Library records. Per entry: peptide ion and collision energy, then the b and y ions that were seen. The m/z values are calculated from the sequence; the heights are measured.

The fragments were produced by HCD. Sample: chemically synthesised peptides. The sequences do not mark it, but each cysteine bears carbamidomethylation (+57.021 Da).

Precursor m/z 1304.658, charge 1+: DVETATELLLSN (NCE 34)
133.0608,5 y1+;
215.1026,28 b2+;
220.0928,17 y2+;
333.1768,10 y3+;
344.1452,38 b3+;
445.1929,54 b4+;
446.2609,6 y4+;
516.2300,55 b5+;
559.3450,5 y5+;
617.2777,50 b6+;
746.3203,84 b7+;
859.4044,100 b8+;
972.4884,26 b9+;
1085.5725,2 b10+

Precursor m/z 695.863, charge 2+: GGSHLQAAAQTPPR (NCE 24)
339.1411,43 b4+;
369.2245,84 y3+;
452.2252,64 b5+;
470.2722,21 y4+;
580.2838,59 b6+;
595.3254,34 y11++;
598.3307,9 y5+;
651.3209,37 b7+;
669.3679,30 y6+;
722.3580,23 b8+;
740.4050,56 y7+;
793.3951,13 b9+;
811.4421,66 y8+;
921.4537,20 b10+;
939.5007,100 y9+;
1022.5014,63 b11+;
1052.5847,41 y10+

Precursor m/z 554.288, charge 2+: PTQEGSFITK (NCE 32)
147.1128,63 y1+;
199.1077,95 b2+;
248.1605,73 y2+;
327.1663,21 b3+;
361.2445,15 y3+;
455.2375,23 y8++;
456.2089,29 b4+;
505.7613,21 y9++;
508.3130,9 y4+;
600.2624,8 b6+;
652.3665,79 y6+;
747.3308,23 b7+;
781.4091,84 y7+;
860.4149,13 b8+;
909.4677,92 y8+;
1010.5153,100 y9+

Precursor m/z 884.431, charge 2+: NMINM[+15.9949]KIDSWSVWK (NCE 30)
147.1128,34 y1+;
246.0907,100 b2+;
333.1921,98 y2+;
359.1747,48 b3+;
432.2605,14 y3+;
473.2177,23 b4+;
519.2925,24 y4+;
705.3477,27 y11++;
761.8898,26 y12++;
792.4039,18 y6+;
827.4100,30 y13++;
907.4308,28 y7+;
976.4590,14 b8+;
1020.5149,35 y8+;
1148.6099,18 y9+;
1295.6453,17 y10+;
1409.6882,47 y11+;
1435.6708,25 b12+

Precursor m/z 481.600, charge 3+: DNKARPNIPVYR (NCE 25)
175.1190,5 y1+;
230.0771,12 b2+;
267.6554,26 y4++;
293.1588,3 b5++;
324.1974,1 y5++;
338.1823,2 y2+;
358.1721,1 b3+;
398.7067,8 b7++;
429.2092,2 b4+;
429.7452,2 y7++;
437.2507,6 y3+;
455.2487,18 b8++;
507.7958,11 y8++;
534.3035,65 y4+;
543.3143,100 y9++;
553.3093,3 b10++;
585.3104,2 b5+;
607.3618,62 y10++;
664.3833,2 y11++;
796.4060,3 b7+;
858.4832,2 y7+;
909.4901,5 b8+

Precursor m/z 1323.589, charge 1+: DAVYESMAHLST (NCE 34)
187.0713,17 b2+;
286.1397,66 b3+;
449.2031,28 b4+;
457.2405,100 y4+;
528.2776,31 y5+;
578.2457,33 b5+;
659.3181,12 y6+;
665.2777,47 b6+;
746.3502,18 y7+;
796.3182,25 b7+;
867.3553,53 b8+;
875.3928,7 y8+;
1004.4142,98 b9+;
1038.4561,8 y9+;
1117.4983,43 b10+;
1137.5245,2 y10+;
1204.5303,18 b11+;
1208.5616,5 y11+

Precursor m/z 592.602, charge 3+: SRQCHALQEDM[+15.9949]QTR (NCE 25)
175.1190,5 y1+;
276.1666,2 y2+;
335.1479,38 b5++;
370.6665,100 b6++;
398.1687,2 y6++;
404.2252,3 y3+;
427.2085,81 b7++;
462.1980,12 y7++;
491.2378,53 b8++;
518.7401,8 y8++;
532.2296,6 b4+;
551.2606,16 y4+;
554.2586,6 y9++;
555.7591,32 b9++;
613.2726,30 b10++;
622.7880,3 y10++;
666.2875,19 y5+;
669.2886,19 b5+;
686.7903,4 b11++;
702.8033,3 y11++;
740.3257,9 b6+;
750.8196,3 b12++;
766.8326,2 y12++;
795.3301,38 y6+;
801.3434,6 b13++;
853.4097,10 b7+;
923.3887,45 y7+;
981.4683,1 b8+;
1036.4728,24 y8+;
1107.5099,9 y9+